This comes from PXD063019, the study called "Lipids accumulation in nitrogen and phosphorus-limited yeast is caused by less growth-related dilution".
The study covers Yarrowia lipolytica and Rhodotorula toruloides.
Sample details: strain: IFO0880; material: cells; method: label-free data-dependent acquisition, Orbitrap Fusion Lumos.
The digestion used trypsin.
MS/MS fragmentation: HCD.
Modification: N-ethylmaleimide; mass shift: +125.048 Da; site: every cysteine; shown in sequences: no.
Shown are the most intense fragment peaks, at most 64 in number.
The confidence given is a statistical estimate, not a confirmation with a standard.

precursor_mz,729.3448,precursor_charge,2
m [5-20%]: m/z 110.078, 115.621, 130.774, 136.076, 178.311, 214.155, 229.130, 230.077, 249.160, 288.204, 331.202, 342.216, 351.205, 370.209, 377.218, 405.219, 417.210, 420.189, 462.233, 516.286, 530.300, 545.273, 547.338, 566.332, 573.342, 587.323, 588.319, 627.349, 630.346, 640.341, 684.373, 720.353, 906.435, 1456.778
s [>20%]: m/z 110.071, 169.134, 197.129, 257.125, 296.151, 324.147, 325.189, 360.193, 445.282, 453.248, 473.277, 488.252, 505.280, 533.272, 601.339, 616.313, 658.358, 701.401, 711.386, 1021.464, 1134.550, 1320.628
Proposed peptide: HWLDETMQELR - firm, 99%
Chemical formula: C63H96N18O20S
Precursor error: -1.3 ppm
Cleavages seen: 5 of 10
Precursor neutral mass: 1456.675 Da
Fragment annotation: immonium H 110.071 | y2 288.204 | a2 296.151 | b2 324.147 | y7 906.435 | y8 1021.464 | y9 1134.550 | y10 1320.628